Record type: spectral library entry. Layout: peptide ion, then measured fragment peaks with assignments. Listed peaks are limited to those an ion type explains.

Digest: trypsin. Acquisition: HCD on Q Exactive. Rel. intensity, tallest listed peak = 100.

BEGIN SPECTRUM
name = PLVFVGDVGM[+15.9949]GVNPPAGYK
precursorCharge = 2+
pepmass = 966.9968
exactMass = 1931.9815
(120.081, 6) F immonium,
(129.102, 4) y1-H2O+,
(130.087, 4) y1-NH3+,
(136.077, 3) Y immonium,
(147.113, 6) y1+,
(183.149, 40) a2+,
(211.144, 91) b2+,
(212.101, 4) internal-NP,
(213.158, 3) internal-LV,
(219.149, 9) internal-VF-CO,
(226.117, 6) internal-PAG,
(247.144, 11) internal-VF,
(266.149, 3) internal-PPA,
(282.216, 4) a3+,
(310.173, 6) y2+,
(310.212, 67) b3+,
(346.210, 3) internal-VFV,
(367.198, 7) y3+,
(419.193, 6) internal-FVGD,
(429.286, 17) a4+,
(457.280, 35) b4+,
(528.355, 9) a5+,
(535.287, 11) y5+,
(556.347, 9) b5+,
(632.340, 100) y6+,
(728.397, 9) b7+,
(729.361, 5) y7-NH3+,
(746.385, 22) y7+,
(902.471, 10) y9+,
(1042.525, 10) y11-CH4SO+,
(1106.539, 14) y11+,
(1205.605, 4) y12+,
(1320.616, 3) y13+,
(1377.649, 17) y14+,
(1412.717, 7) y15-CH4SO+,
(1477.744, 4) b15-H2O+,
(1559.782, 7) y16-CH4SO+
END SPECTRUM
ID confidence: firm, 99%